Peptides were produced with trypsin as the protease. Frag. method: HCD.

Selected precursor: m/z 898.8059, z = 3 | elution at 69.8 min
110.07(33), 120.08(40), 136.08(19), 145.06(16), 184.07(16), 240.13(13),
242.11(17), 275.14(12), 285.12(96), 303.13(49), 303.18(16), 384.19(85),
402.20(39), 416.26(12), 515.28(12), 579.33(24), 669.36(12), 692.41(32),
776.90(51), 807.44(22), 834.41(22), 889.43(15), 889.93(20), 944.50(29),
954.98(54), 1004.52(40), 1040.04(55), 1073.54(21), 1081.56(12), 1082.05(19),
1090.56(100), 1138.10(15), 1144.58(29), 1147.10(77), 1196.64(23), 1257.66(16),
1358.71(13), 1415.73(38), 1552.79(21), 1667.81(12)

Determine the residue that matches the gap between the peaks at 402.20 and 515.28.
Delta = 113.08; match: leucine or isoleucine (L/I) (residue mass 113.08).

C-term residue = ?
Arginine, symbol R.

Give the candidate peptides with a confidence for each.
1. [+43.0058]-TGTVLTAVLQDHGTLAEHDIYIAGR, probability 0.90

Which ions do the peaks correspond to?
y3 +AGR 303.18; y4 +I 416.26; y5 +Y 579.33; y6 +I 692.41; y7 +D 807.44; y8 +H 944.50; y9 +E 1073.54; y10 +A 1144.58; y11 +L 1257.66; y12 +T 1358.71; y13 +G 1415.73; y14 +H 1552.79; y14++ 776.90; y15 +D 1667.81; y15++ 834.41; y17++ +LQ 954.98; y18++ +V 1004.52; y19++ +A 1040.04; y20++ +T 1090.56; y21++ +L 1147.10; y22++ +V 1196.64; b1 +[+43.0058]-T 145.06; b3 +GT 303.13; b4 +V 402.20; b5 +L 515.28; y16-H2O++ 889.43; y16-NH3++ 889.93; y20-H2O++ 1081.56; y20-NH3++ 1082.05; y21-H2O++ 1138.10; b2-H2O 184.07; b3-H2O 285.12; b4-H2O 384.19; b7-H2O 669.36; a3 275.14; imm. H 110.07; imm. Y 136.08

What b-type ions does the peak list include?
b1, b3, b4 and b5.

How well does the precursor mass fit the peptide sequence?
A theoretical m/z of 898.7997 puts the error at +6.9 ppm.